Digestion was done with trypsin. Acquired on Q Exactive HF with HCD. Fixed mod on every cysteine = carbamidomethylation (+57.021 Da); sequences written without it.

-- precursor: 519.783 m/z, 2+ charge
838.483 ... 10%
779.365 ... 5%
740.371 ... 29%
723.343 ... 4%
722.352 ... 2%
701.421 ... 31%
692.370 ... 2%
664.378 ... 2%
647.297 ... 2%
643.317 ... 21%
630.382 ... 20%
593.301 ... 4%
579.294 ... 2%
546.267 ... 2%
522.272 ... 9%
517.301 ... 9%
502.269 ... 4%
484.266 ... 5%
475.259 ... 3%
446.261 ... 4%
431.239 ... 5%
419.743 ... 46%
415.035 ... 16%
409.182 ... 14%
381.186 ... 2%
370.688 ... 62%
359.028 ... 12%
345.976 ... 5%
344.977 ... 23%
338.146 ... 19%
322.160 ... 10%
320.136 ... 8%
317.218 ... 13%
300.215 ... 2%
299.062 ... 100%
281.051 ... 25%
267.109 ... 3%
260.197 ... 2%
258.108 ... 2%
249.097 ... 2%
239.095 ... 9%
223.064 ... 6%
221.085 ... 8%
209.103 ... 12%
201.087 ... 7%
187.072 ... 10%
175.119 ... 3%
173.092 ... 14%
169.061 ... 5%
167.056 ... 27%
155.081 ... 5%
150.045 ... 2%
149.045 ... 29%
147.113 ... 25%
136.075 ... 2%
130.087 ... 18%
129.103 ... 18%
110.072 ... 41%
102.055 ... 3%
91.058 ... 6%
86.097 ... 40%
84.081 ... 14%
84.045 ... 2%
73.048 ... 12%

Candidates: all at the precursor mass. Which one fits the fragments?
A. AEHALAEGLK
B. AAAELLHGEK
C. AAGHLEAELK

A, peptide AEHALAEGLK. Matched b and y ion counts: 17 for A, 2 for B and 5 for C.

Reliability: almost certain
Ion assignments: 147.11 (y(1)), 260.20 (y(2)), 317.22 (y(3)), 446.26 (y(4)), 517.30 (y(5)), 630.38 (y(6)), 701.42 (y(7)), 838.48 (y(8)), 419.74 (y(8)(2+)), 484.27 (y(9)(2+)), 201.09 (b(2)), 338.15 (b(3)), 409.18 (b(4)), 522.27 (b(5)), 593.30 (b(6)), 722.35 (b(7)), 779.37 (b(8)), 129.10 (y(1)-18), 130.09 (y(1)-17), 475.26 (y(9)-18(2+)), 320.14 (b(3)-18), 381.19 (b(8)-18(2+)), 173.09 (a(2)), 169.06 (int EG-18), 187.07 (int EG), 209.10 (int HA), 249.10 (int EH-18), 258.11 (int AEG), 267.11 (int EH), 84.05 (imm(E-18)), 84.08 (imm(K-17)), 86.10 (imm(L/I)), 102.06 (imm(E)), 110.07 (imm(H))